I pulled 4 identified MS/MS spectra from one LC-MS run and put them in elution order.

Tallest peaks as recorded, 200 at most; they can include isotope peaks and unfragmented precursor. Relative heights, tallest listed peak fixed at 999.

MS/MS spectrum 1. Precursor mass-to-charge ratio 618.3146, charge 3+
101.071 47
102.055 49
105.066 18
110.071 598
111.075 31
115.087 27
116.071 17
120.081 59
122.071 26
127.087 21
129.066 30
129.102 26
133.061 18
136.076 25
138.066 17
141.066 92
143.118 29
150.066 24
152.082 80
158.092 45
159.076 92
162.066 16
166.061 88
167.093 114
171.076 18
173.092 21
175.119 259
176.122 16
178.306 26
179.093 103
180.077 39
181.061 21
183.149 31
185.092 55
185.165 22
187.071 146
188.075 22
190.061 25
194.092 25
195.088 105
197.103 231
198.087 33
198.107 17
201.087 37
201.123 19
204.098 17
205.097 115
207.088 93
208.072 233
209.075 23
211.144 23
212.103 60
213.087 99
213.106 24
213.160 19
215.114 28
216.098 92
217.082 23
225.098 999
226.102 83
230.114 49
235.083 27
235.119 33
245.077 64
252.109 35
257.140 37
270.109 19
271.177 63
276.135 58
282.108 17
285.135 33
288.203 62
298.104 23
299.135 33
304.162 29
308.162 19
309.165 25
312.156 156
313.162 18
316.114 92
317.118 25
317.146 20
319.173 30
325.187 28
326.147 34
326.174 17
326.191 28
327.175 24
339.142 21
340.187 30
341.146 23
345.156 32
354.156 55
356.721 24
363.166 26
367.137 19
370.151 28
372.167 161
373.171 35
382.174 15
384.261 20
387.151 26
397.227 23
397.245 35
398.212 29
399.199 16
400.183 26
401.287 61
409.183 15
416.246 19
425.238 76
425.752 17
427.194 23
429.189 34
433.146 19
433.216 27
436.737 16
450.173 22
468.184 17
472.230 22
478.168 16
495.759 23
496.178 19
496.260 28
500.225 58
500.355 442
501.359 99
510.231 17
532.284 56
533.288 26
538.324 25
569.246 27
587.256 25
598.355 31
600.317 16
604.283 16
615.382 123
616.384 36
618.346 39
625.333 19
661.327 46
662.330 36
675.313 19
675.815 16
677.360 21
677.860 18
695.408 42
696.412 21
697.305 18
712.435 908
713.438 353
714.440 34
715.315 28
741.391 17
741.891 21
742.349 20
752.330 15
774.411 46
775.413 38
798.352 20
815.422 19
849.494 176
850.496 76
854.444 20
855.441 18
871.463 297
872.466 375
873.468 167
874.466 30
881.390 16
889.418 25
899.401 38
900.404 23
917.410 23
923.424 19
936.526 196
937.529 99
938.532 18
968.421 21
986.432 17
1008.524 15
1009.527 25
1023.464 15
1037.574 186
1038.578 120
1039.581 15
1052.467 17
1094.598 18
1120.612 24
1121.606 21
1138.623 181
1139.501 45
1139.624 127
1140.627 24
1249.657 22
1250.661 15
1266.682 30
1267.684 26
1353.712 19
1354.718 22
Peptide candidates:
* SHFGASQTTSHPDVIIR (0.99)
Modified residues: none; Measured neutral mass: 1851.922 Da; Peptide ends: one end was not made by the enzyme
Ion assignments: 101.071 [immonium Q] | 110.071 [immonium H] | 111.075 [immonium H 13C] | 120.081 [immonium F] | 129.066 [int(GA)] | 141.066 [int(AS-H2O)] | 158.092 [y1-NH3] | 159.076 [int(AS)] | 175.119 [y1] | 176.122 [y1 13C] | 185.092 [int(PD-CO)] | 185.165 [int(VI-CO)] | 197.103 [a2] | 198.087 [int(SQ-H2O)] | 198.107 [a2 13C] | 205.097 [int(FG)] | 207.088 [b2-H2O] | 212.103 [int(QT-H2O)] | 213.087 [int(PD)] | 213.160 [int(VI)] | 216.098 [int(SQ)] | 225.098 [b2] | 226.102 [b2 13C] | 230.114 [int(QT)] | 235.119 [int(HP)] | 257.140 [int(HF-CO)] | 271.177 [y2-NH3] | 276.135 [int(FGA)] | 285.135 [int(HF)] | 288.203 [y2] | 299.135 [int(SQT-H2O)] | 312.156 [int(PDV)] | 313.162 [int(PDV) 13C] | 317.146 [int(SQT)] | 326.147 [int(TSH)] | 354.156 [b3-H2O] | 356.721 [y6(2+)] | 363.166 [int(FGAS)] | 372.167 [b3] | 373.171 [b3 13C] | 384.261 [y3-NH3] | 401.287 [y3] | 416.246 [y7-H2O(2+)] | 425.238 [int(PDVI)] | 427.194 [int(TTSH)] | 429.189 [b4] | 472.230 [a5] | 500.225 [b5] | 500.355 [y4] | 501.359 [y4 13C] | 538.324 [int(PDVII)] | 569.246 [b6-H2O] | 587.256 [b6] | 598.355 [y5-NH3] | 615.382 [y5] | 616.384 [y5 13C] | 625.333 [y11-NH3(2+)] | 677.360 [y12(2+)] | 677.860 [y12(2+) 13C] | 695.408 [y6-NH3] | 696.412 [y6-NH3 13C] | 697.305 [b7-H2O] | 712.435 [y6] | 713.438 [y6 13C] | 714.440 [y6 13C2] | 715.315 [b7] | 741.391 [y14(2+)] | 741.891 [y14(2+) 13C] | 798.352 [b8-H2O] | 849.494 [y7] | 850.496 [y7 13C] | 889.418 [a9] | 899.401 [b9-H2O] | 900.404 [b9-H2O 13C] | 917.410 [b9] | 936.526 [y8] | 937.529 [y8 13C] | 938.532 [y8 13C2] | 986.432 [b10-H2O] | 1037.574 [y9] | 1038.578 [y9 13C] | 1039.581 [y9 13C2] | 1120.612 [y10-H2O] | 1121.606 [y10-H2O 13C] | 1138.623 [y10] | 1139.624 [y10 13C] | 1140.627 [y10 13C2] | 1249.657 [y11-NH3] | 1250.661 [y11-NH3 13C] | 1266.682 [y11] | 1267.684 [y11 13C] | 1353.712 [y12] | 1354.718 [y12 13C]

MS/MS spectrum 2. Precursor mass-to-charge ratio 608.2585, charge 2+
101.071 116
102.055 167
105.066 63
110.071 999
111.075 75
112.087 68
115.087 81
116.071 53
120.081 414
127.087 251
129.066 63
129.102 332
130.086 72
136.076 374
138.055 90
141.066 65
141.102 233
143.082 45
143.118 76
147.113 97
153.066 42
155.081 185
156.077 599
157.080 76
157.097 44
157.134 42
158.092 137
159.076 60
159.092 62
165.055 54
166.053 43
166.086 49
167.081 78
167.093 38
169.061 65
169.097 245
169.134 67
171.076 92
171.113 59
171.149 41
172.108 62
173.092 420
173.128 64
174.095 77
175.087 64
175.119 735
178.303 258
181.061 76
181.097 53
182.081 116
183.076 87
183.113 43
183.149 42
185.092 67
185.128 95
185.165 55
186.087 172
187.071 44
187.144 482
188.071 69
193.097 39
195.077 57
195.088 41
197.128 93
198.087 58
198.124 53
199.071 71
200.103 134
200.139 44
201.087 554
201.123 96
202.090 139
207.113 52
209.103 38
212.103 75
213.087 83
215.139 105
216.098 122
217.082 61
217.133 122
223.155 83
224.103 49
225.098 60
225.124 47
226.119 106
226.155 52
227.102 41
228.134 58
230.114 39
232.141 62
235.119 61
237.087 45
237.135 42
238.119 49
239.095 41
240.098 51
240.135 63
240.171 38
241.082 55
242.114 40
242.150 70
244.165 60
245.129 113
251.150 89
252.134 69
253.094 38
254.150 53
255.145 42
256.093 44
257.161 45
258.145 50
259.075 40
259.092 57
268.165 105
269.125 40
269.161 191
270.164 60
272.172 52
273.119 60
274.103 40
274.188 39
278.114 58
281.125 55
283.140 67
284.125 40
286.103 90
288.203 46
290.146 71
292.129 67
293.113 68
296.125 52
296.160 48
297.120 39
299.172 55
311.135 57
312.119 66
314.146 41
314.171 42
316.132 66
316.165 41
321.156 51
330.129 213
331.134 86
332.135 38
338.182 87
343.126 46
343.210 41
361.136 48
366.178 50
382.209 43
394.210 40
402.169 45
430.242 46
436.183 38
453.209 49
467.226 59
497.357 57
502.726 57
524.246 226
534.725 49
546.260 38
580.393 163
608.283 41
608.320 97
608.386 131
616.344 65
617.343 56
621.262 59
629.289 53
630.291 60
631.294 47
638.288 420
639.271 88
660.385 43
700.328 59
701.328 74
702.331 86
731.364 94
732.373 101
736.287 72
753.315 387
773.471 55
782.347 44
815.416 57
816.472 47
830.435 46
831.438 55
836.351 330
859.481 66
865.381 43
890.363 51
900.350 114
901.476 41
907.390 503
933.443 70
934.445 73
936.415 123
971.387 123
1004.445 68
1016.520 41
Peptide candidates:
* FPAM(ox)N(deam)NAYDR (0.90)
* FPAM(ox)NN(deam)AYDR (0.10)
The peaks do not settle the modification site.
Modified residues: oxidation on M4 and deamidation on N5; Measured neutral mass: 1214.502 Da
Ion assignments (best match): 112.087 [immonium R-NH3] | 120.081 [immonium F] | 136.076 [immonium Y] | 158.092 [y1-NH3] | 175.119 [y1] | 217.133 [a2] | 245.129 [b2] | 273.119 [y2-NH3] | 290.146 [y2] | 311.135 [y5-NH3(2+)] | 316.132 [int(PAM(ox))] | 316.165 [b3] | 436.183 [y3-NH3] | 453.209 [y3] | 502.726 [y9-CH4SO(2+)] | 524.246 [y4] | 534.725 [y9(2+)] | 621.262 [y5-NH3] | 638.288 [y5] | 736.287 [y6-NH3] | 753.315 [y6] | 836.351 [y7-CH4SO] | 900.350 [y7] | 907.390 [y8-CH4SO] | 971.387 [y8] | 1004.445 [y9-CH4SO]

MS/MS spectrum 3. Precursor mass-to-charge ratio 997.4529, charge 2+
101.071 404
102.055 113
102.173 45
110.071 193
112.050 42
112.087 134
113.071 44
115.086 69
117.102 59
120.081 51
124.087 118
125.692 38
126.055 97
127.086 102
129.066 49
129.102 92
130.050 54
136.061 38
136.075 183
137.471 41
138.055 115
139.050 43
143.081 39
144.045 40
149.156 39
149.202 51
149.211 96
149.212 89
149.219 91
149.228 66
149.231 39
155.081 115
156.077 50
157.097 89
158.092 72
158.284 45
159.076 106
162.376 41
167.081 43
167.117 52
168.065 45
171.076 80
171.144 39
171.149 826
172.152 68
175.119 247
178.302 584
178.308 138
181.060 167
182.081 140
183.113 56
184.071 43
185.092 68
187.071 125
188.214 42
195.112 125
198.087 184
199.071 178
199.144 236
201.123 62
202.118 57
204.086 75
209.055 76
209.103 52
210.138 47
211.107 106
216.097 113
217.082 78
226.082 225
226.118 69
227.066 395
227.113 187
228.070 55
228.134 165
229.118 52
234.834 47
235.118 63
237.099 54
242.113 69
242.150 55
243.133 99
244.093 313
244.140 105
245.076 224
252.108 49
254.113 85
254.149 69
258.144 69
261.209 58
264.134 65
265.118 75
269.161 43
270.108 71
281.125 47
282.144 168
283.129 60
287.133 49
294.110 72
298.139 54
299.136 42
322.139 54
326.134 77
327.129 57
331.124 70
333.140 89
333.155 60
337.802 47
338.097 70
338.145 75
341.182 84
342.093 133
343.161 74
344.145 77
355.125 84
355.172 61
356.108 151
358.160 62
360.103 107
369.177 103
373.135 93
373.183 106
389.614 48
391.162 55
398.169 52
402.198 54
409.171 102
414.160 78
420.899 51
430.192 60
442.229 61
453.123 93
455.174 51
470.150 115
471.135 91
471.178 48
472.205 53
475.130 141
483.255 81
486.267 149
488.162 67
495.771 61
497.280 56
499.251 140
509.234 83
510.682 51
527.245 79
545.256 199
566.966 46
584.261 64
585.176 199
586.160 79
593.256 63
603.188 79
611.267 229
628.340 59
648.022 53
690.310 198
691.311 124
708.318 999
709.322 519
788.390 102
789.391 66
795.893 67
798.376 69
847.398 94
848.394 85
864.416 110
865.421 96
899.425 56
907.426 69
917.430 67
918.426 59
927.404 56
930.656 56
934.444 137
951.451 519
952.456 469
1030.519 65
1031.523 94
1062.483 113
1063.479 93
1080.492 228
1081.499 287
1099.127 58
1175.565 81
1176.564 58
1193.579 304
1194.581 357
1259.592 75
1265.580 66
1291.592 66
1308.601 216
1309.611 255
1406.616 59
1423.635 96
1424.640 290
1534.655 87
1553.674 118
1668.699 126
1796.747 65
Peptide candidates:
* VVQDEDDLESRPPSSGTY (0.99)
Modified residues: none; Measured neutral mass: 1992.891 Da; Peptide ends: one end was not made by the enzyme
Ion assignments: 101.071 [immonium Q] | 102.055 [immonium E] | 112.087 [immonium R-NH3] | 136.075 [immonium Y] | 171.149 [a2] | 172.152 [a2 13C] | 182.081 [y1] | 199.144 [b2] | 264.134 [int(PPS-H2O)] | 265.118 [y2-H2O] | 282.144 [int(PPS)] | 283.129 [y2] | 322.139 [y3-H2O] | 333.140 [int(SSGT)] | 342.093 [int(DED-H2O)] | 343.161 [int(VQD)] | 344.145 [int(DDL)] | 355.125 [int(QDE-H2O)] | 355.172 [int(ESR-H2O)] | 358.160 [int(DLE)] | 360.103 [int(DED)] | 369.177 [int(PPSS)] | 373.135 [int(QDE)] | 373.183 [int(ESR)] | 409.171 [y4-H2O] | 430.192 [int(PSSGT)] | 442.229 [b4] | 472.205 [int(VQDE)] | 475.130 [int(DEDD)] | 486.267 [int(LESR)] | 488.162 [int(QDED)] | 527.245 [int(PPSSGT)] | 593.256 [y6-H2O] | 611.267 [y6] | 690.310 [y7-H2O] | 691.311 [y7-H2O 13C] | 708.318 [y7] | 709.322 [y7 13C] | 847.398 [y8-NH3] | 848.394 [y8-NH3 13C] | 864.416 [y8] | 865.421 [y8 13C] | 951.451 [y9] | 952.456 [y9 13C] | 1062.483 [y10-H2O] | 1063.479 [y10-H2O 13C] | 1080.492 [y10] | 1081.499 [y10 13C] | 1175.565 [y11-H2O] | 1176.564 [y11-H2O 13C] | 1193.579 [y11] | 1194.581 [y11 13C] | 1308.601 [y12] | 1309.611 [y12 13C] | 1406.616 [y13-NH3] | 1423.635 [y13] | 1534.655 [y14-H2O]

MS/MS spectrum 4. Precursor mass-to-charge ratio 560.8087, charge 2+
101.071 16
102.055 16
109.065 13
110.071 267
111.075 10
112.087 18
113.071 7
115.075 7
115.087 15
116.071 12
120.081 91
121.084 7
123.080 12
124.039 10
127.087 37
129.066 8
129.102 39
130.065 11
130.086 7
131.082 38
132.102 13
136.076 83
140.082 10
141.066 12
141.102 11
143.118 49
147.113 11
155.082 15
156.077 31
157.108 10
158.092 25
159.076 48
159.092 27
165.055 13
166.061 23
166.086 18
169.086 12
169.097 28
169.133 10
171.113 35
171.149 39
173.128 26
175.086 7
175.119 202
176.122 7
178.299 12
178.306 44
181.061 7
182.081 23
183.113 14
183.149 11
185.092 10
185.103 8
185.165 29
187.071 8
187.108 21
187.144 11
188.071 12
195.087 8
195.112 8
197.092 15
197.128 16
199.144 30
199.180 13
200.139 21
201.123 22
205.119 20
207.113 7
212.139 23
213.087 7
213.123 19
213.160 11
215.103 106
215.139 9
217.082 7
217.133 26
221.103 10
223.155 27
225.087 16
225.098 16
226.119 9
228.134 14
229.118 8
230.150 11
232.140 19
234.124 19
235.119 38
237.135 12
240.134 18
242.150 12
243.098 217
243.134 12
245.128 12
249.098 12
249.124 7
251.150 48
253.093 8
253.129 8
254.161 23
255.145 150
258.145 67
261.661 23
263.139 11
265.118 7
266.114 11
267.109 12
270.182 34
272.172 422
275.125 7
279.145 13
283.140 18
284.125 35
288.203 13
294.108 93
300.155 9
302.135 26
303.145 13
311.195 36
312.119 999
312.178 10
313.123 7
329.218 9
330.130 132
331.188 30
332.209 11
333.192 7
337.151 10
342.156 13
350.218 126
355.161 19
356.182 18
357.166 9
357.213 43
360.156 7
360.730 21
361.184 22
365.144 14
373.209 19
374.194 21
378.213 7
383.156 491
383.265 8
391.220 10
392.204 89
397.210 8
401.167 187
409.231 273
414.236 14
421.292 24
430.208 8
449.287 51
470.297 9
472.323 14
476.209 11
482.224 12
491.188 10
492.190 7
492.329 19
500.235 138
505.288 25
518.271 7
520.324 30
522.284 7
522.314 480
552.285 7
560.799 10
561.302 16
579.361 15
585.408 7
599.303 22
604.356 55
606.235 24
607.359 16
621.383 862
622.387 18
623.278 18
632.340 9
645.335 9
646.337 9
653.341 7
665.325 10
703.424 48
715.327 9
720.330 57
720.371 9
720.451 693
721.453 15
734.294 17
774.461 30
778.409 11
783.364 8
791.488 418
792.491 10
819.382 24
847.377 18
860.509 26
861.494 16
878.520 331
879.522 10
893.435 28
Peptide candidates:
* (fo)-DVSAVVIHPR (0.90)
Modified residues: formylation on the N-terminus; Measured neutral mass: 1119.603 Da
Ion assignments: 110.071 [immonium H] | 111.075 [immonium H 13C] | 112.087 [immonium R-NH3] | 131.082 [int(SA-CO)] | 141.066 [int(SA-H2O)] | 143.118 [int(AV-CO)] | 157.108 [y1-H2O] | 158.092 [y1-NH3] | 159.076 [int(SA)] | 169.097 [int(VS-H2O)] | 171.113 [int(AV)] | 171.149 [int(VV-CO)] | 175.119 [y1] | 176.122 [y1 13C] | 185.165 [int(VI-CO)] | 187.108 [int(VS)] | 199.144 [int(VV)] | 213.160 [int(VI)] | 215.103 [a2] | 223.155 [int(IH-CO)] | 225.087 [b2-H2O] | 235.119 [int(HP)] | 240.134 [int(VSA-H2O)] | 243.098 [b2] | 251.150 [int(IH)] | 254.161 [y2-H2O] | 255.145 [y2-NH3] | 258.145 [int(VSA)] | 270.182 [int(AVV)] | 272.172 [y2] | 302.135 [a3] | 311.195 [y5(2+)] | 312.119 [b3-H2O] | 313.123 [b3-H2O 13C] | 330.130 [b3] | 350.218 [int(VIH)] | 357.213 [int(VSAV)] | 360.730 [y6(2+)] | 383.156 [b4-H2O] | 383.265 [int(AVVI)] | 391.220 [y3-H2O] | 392.204 [y3-NH3] | 401.167 [b4] | 409.231 [y3] | 449.287 [int(VVIH)] | 482.224 [b5-H2O] | 500.235 [b5] | 505.288 [y4-NH3] | 522.314 [y4] | 599.303 [b6] | 604.356 [y5-NH3] | 621.383 [y5] | 622.387 [y5 13C] | 703.424 [y6-NH3] | 720.451 [y6] | 721.453 [y6 13C] | 774.461 [y7-NH3] | 791.488 [y7] | 792.491 [y7 13C] | 860.509 [y8-H2O] | 861.494 [y8-NH3] | 878.520 [y8] | 879.522 [y8 13C]

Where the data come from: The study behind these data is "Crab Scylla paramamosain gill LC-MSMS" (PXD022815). The origin of the sample is Scylla paramamosain. Gill proteins extracted with 8 M urea and sonication, cleaned up, separated by SDS-PAGE in five fractions, in-gel trypsin digestion, fractions pooled; C18 nanoLC with 194 min gradient on Orbitrap Fusion Lumos, DDA HCD; MaxQuant LFQ. Proteins were cut into peptides with trypsin. Mass spectrometer Orbitrap Fusion Lumos, fragmentation HCD.